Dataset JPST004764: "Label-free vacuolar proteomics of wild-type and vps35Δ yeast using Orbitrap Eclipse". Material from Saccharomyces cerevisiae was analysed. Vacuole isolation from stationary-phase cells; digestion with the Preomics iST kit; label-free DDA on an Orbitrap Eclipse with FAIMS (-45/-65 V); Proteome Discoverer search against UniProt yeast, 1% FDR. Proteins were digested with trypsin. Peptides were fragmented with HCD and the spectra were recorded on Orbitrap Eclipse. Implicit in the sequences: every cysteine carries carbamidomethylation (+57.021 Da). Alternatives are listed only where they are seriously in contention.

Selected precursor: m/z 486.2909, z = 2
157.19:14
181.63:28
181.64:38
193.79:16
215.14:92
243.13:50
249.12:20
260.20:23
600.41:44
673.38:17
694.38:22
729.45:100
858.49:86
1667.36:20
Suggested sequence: IEEIGGLIK - 0.99
Formula: C44H78N10O14
Error: -2.7 ppm
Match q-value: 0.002
Protein: Syntaxin PEP12 (PEP12, P32854)
Protein positions: 79-87
Protein's organism: Saccharomyces cerevisiae
Order taken from the database: I4-L7, I8-K9
Fragment annotation: {"215.14": "a_2", "243.13": "b_2", "260.20": "y_2", "600.41": "y_6", "694.38": "b_7-18", "729.45": "y_7", "858.49": "y_8"}